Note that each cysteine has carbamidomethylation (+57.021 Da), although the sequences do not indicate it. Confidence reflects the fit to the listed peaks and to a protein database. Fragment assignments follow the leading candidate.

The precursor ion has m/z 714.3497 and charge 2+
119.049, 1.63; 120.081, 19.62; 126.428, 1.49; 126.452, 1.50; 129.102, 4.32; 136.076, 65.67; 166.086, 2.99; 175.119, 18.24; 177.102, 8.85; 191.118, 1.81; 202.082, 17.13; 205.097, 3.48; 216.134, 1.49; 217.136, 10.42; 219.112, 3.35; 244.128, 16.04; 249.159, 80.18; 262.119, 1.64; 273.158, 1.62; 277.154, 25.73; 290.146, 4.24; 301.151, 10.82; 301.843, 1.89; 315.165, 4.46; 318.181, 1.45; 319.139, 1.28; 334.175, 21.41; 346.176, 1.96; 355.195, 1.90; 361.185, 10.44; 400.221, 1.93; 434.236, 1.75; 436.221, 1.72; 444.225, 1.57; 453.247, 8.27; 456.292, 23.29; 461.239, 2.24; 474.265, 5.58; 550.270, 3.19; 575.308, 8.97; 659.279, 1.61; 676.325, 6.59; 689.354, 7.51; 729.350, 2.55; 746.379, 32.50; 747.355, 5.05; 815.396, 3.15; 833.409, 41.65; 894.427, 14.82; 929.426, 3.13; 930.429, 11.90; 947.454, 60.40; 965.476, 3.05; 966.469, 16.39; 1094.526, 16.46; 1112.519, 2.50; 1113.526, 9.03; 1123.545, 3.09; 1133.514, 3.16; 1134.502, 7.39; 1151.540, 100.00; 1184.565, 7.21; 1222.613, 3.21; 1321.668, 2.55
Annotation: 120.081 is imm F; 136.076 is imm Y; 175.119 is y1; 177.102 is int GF-CO; 202.082 is int NS; 205.097 is int GF; 249.159 is a2; 262.119 is int FN; 277.154 is b2; 290.146 is y2; 318.181 is int LGF; 319.139 is int GFN; 334.175 is b3; 361.185 is y3; 400.221 is int NTLA; 474.265 is y4; 575.308 is y5; 689.354 is y6; 729.350 is y7-NH3; 746.379 is y7; 815.396 is y8-H2O; 833.409 is y8; 930.429 is y9-NH3; 947.454 is y9; 1094.526 is y10; 1133.514 is y11-H2O; 1134.502 is y11-NH3; 1151.540 is y11
Interpretation: YLGFNSGNTLADR, almost certain, 99%
Elemental formula: C62H94N18O21 | Calculated mass: 1426.6841 Da | Precursor mass error: +0.5 ppm | Intensity explained: 76% | Cleavages seen: 11 of 12 | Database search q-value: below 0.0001 | Protein match: Glucan 1,3-beta-glucosidase (SMACR_08936, A0A8S8ZNZ9) | Location: 23-35 | Cleavage: one end was not made by the enzyme | Order not shown by the fragments: Y1-L2

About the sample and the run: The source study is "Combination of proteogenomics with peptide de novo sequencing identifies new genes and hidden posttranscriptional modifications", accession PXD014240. The sample is from Sordaria macrospora. Conditions of this sample: strain: R19027 (wild type); genotype: wild type; genome: PRJNA391581; material: mycelium; time: 7 days; medium: BMM liquid medium; method: trypsin digestion, pH 8. Digestion protease: trypsin.